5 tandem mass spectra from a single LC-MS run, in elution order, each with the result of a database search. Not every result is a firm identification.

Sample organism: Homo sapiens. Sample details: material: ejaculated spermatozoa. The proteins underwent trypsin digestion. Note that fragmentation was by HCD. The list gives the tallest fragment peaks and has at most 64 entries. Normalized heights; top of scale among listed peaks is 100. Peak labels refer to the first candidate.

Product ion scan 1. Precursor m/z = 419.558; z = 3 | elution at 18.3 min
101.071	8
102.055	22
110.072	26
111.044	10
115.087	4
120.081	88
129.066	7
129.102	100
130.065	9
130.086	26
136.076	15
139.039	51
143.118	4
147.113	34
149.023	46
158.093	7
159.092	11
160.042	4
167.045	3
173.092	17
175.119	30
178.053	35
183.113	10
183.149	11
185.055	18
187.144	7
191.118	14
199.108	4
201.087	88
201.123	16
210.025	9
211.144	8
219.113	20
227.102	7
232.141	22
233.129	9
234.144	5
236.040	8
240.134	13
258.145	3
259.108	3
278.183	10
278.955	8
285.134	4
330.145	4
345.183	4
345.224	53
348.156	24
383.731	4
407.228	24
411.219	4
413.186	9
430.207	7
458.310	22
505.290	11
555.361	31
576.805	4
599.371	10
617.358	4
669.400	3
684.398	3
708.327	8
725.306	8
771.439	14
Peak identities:
101.071  imm Q
102.055  imm E
158.093  y1-NH3
175.119  y1
232.141  y2
278.183  y5²⁺
330.145  a3
345.224  y3
458.310  y4
505.290  y9-H2O²⁺
555.361  y5
684.398  y6
771.439  y7
Putative IDs:
- NN[Deamidated]QKSEPLIGR (confidence 55%)
- N[Deamidated]NQKSEPLIGR (confidence 35%)
- NNQ[Deamidated]KSEPLIGR (confidence 5%)

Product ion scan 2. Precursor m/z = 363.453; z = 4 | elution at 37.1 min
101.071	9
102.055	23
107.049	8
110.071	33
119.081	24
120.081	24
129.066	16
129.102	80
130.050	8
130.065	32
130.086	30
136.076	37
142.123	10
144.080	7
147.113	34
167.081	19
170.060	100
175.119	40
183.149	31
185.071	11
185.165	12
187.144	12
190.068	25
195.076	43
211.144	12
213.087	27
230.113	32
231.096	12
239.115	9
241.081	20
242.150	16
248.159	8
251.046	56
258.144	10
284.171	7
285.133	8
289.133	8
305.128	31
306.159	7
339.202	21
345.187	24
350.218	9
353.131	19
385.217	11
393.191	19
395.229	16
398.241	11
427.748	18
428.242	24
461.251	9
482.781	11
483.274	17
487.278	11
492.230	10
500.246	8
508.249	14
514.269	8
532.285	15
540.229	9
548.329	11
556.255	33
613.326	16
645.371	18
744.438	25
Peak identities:
101.071  imm Q
102.055  a1
110.071  imm H
129.102  y1-H2O
130.086  y1-NH3
147.113  y1
231.096  a2
241.081  b2-H2O
284.171  y2
385.217  y3
398.241  y10³⁺
482.781  y8-H2O²⁺
483.274  y8-NH3²⁺
500.246  y4
548.329  y9²⁺
613.326  y5
Putative IDs:
- EEPLQLKLDTHK (confidence 99%)
Molecular formula: C64H107N17O21
Intensity explained: 25%
Bonds covered: 7 of 11

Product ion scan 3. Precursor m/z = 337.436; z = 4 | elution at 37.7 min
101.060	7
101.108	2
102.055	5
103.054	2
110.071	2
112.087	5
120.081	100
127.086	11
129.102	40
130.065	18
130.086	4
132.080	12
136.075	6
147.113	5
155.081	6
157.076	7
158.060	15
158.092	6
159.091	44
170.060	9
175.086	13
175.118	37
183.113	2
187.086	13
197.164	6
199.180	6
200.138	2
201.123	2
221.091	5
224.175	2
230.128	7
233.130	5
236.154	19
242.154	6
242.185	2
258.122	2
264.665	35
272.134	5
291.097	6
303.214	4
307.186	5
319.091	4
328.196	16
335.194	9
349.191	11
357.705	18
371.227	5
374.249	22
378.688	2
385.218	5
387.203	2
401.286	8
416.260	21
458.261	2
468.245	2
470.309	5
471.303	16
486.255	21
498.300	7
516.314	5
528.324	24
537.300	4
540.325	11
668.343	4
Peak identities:
101.108  a1
102.055  imm E
112.087  imm R-NH3
120.081  imm F
127.086  GP-CO internal
155.081  GP internal
158.092  y1-NH3
159.091  imm W
175.118  y1
200.138  AK internal
224.175  b2-H2O
236.154  y4²⁺
242.185  b2
264.665  y5²⁺
303.214  y2
349.191  y6-NH3²⁺
357.705  y6²⁺
371.227  b3
374.249  y3
458.261  a4
468.245  b4-H2O
471.303  y4
486.255  b4
528.324  y5
Putative IDs:
- KIEDFWGPAKR (confidence 99%)
Molecular formula: C63H95N17O16
Intensity explained: 56%
Bonds covered: 9 of 10

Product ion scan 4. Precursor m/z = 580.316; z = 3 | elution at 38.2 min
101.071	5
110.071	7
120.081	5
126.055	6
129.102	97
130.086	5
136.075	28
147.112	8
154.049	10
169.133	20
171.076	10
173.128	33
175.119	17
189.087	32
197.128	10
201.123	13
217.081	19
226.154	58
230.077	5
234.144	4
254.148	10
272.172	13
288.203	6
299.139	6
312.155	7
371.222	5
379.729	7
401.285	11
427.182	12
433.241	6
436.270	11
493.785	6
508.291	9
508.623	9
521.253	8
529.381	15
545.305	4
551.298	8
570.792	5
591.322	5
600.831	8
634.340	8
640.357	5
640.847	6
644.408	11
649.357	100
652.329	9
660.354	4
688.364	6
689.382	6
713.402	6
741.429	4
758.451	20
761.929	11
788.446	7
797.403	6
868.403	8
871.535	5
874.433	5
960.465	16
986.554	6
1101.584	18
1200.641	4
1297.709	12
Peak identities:
169.133  PV-CO internal
175.119  y1
189.087  a2
197.128  PV internal
217.081  b2
226.154  PK internal
230.077  ND internal
288.203  y2
312.155  PVD internal
379.729  y6²⁺
401.285  y3
427.182  PVDD internal
436.270  y7²⁺
493.785  y8²⁺
508.291  y13³⁺
508.623  y13³⁺ isotope
529.381  y4
551.298  y9²⁺
600.831  y10²⁺
640.357  y11-H2O²⁺
640.847  y11-NH3²⁺
644.408  y5
649.357  y11²⁺
652.329  PKPVDD internal
713.402  y12²⁺
741.429  y6-NH3
758.451  y6
761.929  y13²⁺
868.403  b8
871.535  y7
986.554  y8
1101.584  y9
1297.709  y11
Putative IDs:
- SEPKPVDDINDKIIR (confidence 99%)
Molecular formula: C75H127N21O26
Intensity explained: 58%
Bonds covered: 13 of 14

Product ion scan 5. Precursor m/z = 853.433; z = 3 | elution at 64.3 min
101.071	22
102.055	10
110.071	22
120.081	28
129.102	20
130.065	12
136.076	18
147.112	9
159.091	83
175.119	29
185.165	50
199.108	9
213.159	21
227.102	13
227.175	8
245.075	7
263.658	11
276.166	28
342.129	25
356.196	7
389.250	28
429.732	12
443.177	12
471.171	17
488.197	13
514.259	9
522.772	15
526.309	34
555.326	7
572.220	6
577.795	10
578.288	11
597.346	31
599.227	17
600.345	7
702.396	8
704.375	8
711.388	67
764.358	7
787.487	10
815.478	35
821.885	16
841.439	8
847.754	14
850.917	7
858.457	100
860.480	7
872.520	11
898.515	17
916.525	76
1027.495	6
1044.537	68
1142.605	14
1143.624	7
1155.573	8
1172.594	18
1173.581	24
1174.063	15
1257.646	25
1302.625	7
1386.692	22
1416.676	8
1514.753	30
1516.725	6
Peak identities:
101.071  imm Q
102.055  imm E
110.071  imm H
120.081  imm F
159.091  imm W
175.119  y1
185.165  a2
199.108  TP internal
213.159  b2
227.102  PE internal
245.075  ED internal
263.658  y4²⁺
276.166  y2
342.129  PED internal
356.196  y6²⁺
389.250  y3
429.732  y7²⁺
443.177  TPED internal
471.171  PEDE internal
514.259  y8-NH3²⁺
522.772  y8²⁺
526.309  y4
555.326  b5
577.795  y9-H2O²⁺
578.288  y9-NH3²⁺
597.346  y5
599.227  PEDEQ internal
702.396  b6
711.388  y6
764.358  y12-H2O²⁺
787.487  a7
815.478  b7
821.885  y13²⁺
841.439  y7-NH3
847.754  prec-NH3³⁺
850.917  b14²⁺
858.457  y7
898.515  b8-H2O
916.525  b8
1044.537  y8
1155.573  y9-NH3
1172.594  y9
1257.646  b11
1386.692  b12
1416.676  y11
1514.753  b13
Putative IDs:
- VIADRFITPEDEQWFNAHLTR (confidence 99%)
Molecular formula: C116H172N32O34
Intensity explained: 85%
Bonds covered: 16 of 20